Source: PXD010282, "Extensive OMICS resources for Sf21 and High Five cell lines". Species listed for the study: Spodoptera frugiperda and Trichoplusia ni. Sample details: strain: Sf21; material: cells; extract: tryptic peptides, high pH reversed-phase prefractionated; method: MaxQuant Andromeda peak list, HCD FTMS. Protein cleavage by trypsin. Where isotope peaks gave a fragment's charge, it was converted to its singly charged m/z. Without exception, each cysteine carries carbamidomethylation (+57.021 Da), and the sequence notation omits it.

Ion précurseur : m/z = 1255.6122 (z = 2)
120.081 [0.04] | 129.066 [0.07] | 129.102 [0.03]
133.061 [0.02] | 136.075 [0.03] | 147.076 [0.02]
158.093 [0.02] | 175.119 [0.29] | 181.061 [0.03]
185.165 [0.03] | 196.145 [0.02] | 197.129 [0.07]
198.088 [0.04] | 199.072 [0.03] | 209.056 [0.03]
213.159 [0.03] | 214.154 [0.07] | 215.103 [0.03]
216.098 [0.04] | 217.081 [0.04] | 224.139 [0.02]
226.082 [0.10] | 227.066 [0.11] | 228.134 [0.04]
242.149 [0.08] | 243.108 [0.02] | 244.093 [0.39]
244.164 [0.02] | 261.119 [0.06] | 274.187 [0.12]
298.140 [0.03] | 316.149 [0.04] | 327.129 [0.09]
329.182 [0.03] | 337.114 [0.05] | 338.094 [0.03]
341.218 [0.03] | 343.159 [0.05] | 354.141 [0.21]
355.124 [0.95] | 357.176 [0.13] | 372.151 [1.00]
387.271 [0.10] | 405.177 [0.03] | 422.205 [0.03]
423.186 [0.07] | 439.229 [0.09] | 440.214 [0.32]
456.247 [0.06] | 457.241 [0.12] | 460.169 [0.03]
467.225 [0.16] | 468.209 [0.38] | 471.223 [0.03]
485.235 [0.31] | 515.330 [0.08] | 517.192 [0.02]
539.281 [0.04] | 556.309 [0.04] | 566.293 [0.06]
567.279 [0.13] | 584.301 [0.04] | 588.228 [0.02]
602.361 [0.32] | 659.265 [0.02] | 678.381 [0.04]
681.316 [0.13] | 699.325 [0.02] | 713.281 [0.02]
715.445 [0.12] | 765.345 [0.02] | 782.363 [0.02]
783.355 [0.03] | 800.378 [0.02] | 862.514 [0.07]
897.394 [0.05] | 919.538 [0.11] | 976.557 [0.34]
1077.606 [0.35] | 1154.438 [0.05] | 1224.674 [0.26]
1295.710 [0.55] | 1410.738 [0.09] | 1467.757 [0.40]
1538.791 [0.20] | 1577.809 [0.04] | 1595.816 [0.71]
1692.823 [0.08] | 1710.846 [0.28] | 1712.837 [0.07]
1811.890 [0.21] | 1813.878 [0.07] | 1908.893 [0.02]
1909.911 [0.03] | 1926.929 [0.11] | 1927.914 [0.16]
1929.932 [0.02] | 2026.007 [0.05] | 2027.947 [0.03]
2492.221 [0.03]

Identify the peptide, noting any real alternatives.
QDQIVDTN(deam)GAGDAFTGGFISQIVR
Assignment confidence: 99%

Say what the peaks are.
m/z 120.081: imm. F
m/z 129.066: internal GA
m/z 158.093: y1-NH3
m/z 175.119: y1
m/z 185.165: internal IV-CO
m/z 199.072: internal DT-H2O
m/z 213.159: internal IV
m/z 214.154: internal QI-CO
m/z 215.103: internal VD
m/z 216.098: a2
m/z 217.081: internal DT
m/z 226.082: b2-H2O
m/z 227.066: b2-NH3
m/z 242.149: internal QI
m/z 244.093: b2
m/z 274.187: y2
m/z 298.140: internal VDT-H2O
m/z 316.149: internal VDT
m/z 329.182: internal ISQ
m/z 341.218: internal QIV
m/z 354.141: b3-H2O
m/z 355.124: b3-NH3
m/z 357.176: internal DQI
m/z 372.151: b3
m/z 387.271: y3
m/z 456.247: internal DQIV
m/z 457.241: a4
m/z 467.225: b4-H2O
m/z 468.209: b4-NH3
m/z 485.235: b4
m/z 515.330: y4
m/z 556.309: a5
m/z 566.293: b5-H2O
m/z 567.279: b5-NH3
m/z 584.301: b5
m/z 602.361: y5
m/z 681.316: b6-H2O
m/z 699.325: b6
m/z 715.445: y6
m/z 782.363: b7-H2O
m/z 783.355: b7-NH3
m/z 800.378: b7
m/z 862.514: y7
m/z 897.394: b8-H2O
m/z 919.538: y8
m/z 976.557: y9
m/z 1077.606: y10
m/z 1224.674: y11
m/z 1295.710: y12
m/z 1410.738: y13
m/z 1467.757: y14
m/z 1538.791: y15
m/z 1577.809: y16-H2O
m/z 1595.816: y16
m/z 1692.823: y17-H2O
m/z 1710.846: y17
m/z 1811.890: y18
m/z 1926.929: y19

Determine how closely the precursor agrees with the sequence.
Theoretical m/z = 1255.6115, thus error = +0.5 ppm.

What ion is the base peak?
m/z 372.151 = b3; the first 3 residues (QDQ), charge 1+.